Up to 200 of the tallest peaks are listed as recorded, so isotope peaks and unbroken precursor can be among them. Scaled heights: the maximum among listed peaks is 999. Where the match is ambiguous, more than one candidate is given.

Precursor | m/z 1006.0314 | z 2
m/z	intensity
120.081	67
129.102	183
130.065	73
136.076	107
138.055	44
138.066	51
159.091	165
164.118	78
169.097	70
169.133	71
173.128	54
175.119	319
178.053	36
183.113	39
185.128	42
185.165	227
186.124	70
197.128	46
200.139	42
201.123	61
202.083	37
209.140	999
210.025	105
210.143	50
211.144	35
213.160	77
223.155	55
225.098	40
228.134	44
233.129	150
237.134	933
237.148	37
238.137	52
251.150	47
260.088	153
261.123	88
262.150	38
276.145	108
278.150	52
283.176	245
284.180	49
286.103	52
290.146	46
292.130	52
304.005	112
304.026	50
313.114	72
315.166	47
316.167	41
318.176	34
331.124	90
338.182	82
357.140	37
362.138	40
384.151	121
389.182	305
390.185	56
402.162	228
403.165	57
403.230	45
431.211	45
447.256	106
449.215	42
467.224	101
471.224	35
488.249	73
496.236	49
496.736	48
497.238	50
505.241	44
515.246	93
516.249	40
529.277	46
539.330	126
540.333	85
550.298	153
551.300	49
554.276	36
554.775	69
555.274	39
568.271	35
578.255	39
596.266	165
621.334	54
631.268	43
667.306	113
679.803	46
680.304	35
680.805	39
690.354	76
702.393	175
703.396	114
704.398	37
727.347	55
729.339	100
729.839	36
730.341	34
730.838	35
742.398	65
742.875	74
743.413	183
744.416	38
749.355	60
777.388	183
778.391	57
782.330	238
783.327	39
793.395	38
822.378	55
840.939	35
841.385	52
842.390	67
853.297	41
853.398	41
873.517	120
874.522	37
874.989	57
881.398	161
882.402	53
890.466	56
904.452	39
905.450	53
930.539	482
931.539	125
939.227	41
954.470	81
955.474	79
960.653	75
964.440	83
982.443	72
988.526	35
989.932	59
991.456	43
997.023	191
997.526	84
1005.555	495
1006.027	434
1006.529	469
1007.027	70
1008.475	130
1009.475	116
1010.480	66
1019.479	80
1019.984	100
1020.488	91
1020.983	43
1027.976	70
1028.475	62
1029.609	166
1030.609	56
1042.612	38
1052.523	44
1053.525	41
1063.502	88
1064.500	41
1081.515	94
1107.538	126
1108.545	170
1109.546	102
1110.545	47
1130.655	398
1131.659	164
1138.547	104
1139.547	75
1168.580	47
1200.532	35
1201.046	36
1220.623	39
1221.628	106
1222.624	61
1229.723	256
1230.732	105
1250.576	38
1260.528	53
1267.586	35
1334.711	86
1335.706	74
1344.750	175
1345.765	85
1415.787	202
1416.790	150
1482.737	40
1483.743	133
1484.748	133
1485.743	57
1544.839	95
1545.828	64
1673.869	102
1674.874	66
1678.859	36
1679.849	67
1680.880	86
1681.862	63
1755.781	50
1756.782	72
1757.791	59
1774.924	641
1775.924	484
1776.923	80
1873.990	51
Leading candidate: HVTEEADVTVGPLIFLDR
Posterior probability: 99%
Alternatives: none close
Modifications: none
Elemental formula: C90H143N23O29
Calculated mass: 2010.0422 Da
Error: +3.0 ppm
Backbone bonds with an ion: 15 of 17
Protein: Zona pellucida sperm-binding protein 3 (ZP3, P21754)
Position in protein: 353-370
Measured neutral mass: 2010.048 Da
Residues the ladder does not order: P12-I14
Labelled peaks:
m/z 175.119: y1
m/z 290.146: y2
m/z 403.230: y3
m/z 550.298: y4
m/z 873.517: y7
m/z 930.539: y8
m/z 1029.609: y9
m/z 1130.655: y10
m/z 1229.723: y11
m/z 1344.750: y12
m/z 1415.787: y13
m/z 1544.839: y14
m/z 1673.869: y15
m/z 1774.924: y16
m/z 1873.990: y17
m/z 237.134: b2
m/z 338.182: b3
m/z 467.224: b4
m/z 596.266: b5
m/z 667.306: b6
m/z 782.330: b7
m/z 881.398: b8
m/z 982.443: b9
m/z 1081.515: b10
m/z 449.215: b4-H2O
m/z 578.255: b5-H2O
m/z 964.440: b9-H2O
m/z 1063.502: b10-H2O
m/z 209.140: a2
m/z 568.271: a5
m/z 1053.525: a10
m/z 997.023: prec-H2O++
m/z 1006.027: prec++
m/z 173.128: internal VT-CO
m/z 183.113: internal VT-H2O
m/z 201.123: internal VT
m/z 211.144: internal PL
m/z 120.081: immonium F
m/z 210.143: a2 isotope
m/z 238.137: b2 isotope
m/z 551.300: y4 isotope
m/z 783.327: b7 isotope
m/z 874.522: y7 isotope
m/z 882.402: b8 isotope
m/z 931.539: y8 isotope
m/z 997.526: prec-H2O++ isotope
m/z 1006.529: prec++ isotope
m/z 1007.027: prec++ 2nd isotope
m/z 1030.609: y9 isotope
m/z 1064.500: b10-H2O isotope
m/z 1131.659: y10 isotope
m/z 1230.732: y11 isotope
m/z 1345.765: y12 isotope
m/z 1416.790: y13 isotope
m/z 1674.874: y15 isotope
m/z 1775.924: y16 isotope
m/z 1776.923: y16 2nd isotope

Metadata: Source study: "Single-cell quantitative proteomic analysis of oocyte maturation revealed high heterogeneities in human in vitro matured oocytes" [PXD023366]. Material from Homo sapiens was analysed. Sample conditions: material: oocyte (single cell); time: metaphase II; treatment: in vivo maturation. Digestion protease: trypsin. Data were collected with HCD fragmentation on Q Exactive HF.